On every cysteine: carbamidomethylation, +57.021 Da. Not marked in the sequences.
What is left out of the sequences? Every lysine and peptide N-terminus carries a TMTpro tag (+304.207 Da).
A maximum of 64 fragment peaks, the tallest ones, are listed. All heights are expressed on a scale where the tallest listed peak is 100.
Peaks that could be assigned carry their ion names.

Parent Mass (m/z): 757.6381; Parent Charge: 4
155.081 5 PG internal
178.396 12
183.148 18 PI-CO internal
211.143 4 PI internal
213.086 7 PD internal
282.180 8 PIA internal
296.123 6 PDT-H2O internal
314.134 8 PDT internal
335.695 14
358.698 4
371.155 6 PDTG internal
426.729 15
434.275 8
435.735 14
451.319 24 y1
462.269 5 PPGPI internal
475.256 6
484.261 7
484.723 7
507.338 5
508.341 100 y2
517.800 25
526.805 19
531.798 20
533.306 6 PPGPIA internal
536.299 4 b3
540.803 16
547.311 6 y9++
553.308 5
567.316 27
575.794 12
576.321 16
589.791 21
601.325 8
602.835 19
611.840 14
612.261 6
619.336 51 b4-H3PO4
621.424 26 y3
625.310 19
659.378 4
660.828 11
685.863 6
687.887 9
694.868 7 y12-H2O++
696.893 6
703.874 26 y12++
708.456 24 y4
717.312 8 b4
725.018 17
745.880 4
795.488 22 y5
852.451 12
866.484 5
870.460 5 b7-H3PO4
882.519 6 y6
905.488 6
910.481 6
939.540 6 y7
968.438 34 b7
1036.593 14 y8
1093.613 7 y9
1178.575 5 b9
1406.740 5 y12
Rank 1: GSST[+79.9663]PPGPIAALGMPDTGPGSSSLGK (confidence 0.90); else GSS[+79.9663]TPPGPIAALGMPDTGPGSSSLGK (confidence 0.05)
Mods: phosphorylation on T4; Molecular formula: C115[13C]14H214N29[15N]4O45PS; Calculated mass: 3026.5281 Da; Precursor error: -1.6 ppm; Matched intensity: 53%; Backbone bonds with an ion: 14 of 25; Protein match: FYVE, RhoGEF and PH domain-containing protein 3 (FGD3, Q5JSP0); Observed mass: 3026.523 Da; Residues the ladder does not order: G1-S3, P5-G7, P8-I9, A10-M14, P15-T17

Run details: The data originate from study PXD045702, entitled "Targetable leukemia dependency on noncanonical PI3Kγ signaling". Sample species: Homo sapiens. Urea lysis, reduction/alkylation, LysC/trypsin digestion, TMTpro-18plex labelling, Fe-NTA phosphopeptide enrichment (mini-phos), StageTip desalting; nanoLC on Accucore C18 column, Orbitrap Fusion Lumos with FAIMSpro, high-resolution MS2. Sample details: extract: phosphopeptide enrichment (Fe-NTA). Peptides were generated by digestion with trypsin. Run on Orbitrap Fusion Lumos, fragmented with HCD.